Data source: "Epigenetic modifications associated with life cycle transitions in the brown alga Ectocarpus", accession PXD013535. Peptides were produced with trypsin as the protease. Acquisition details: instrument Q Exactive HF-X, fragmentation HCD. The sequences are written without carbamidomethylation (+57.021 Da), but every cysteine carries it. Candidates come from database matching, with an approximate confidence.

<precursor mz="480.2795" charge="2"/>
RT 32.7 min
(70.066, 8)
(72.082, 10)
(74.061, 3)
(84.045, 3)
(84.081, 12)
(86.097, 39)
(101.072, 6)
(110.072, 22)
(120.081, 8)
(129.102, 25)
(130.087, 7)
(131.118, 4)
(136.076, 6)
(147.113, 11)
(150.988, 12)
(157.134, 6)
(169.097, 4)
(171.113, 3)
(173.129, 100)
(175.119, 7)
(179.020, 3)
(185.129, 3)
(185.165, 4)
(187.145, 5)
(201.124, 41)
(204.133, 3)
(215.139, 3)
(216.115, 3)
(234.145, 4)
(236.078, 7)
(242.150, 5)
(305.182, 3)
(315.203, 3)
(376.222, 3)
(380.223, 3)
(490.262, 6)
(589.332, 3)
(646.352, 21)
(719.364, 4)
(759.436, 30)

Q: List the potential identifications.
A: TVLGVNAASK 99%

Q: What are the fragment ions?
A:
ion	m/z
imm. V	72.082
a1	74.061
imm. K-NH3	84.081
imm. L/I	86.097
y1-H2O	129.102
y1-NH3	130.087
y1	147.113
int(LG)	171.113
a2	173.129
b2	201.124
y2	234.145
y3	305.182
y4	376.222
y8(2+)	380.223
y5	490.262
y6	589.332
y7	646.352
y8	759.436

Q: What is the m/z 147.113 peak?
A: That peak, m/z 147.113, is y1: the last residue (K), charge 1+.

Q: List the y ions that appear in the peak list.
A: y1, y2, y3, y4, y5, y6, y7 and y8.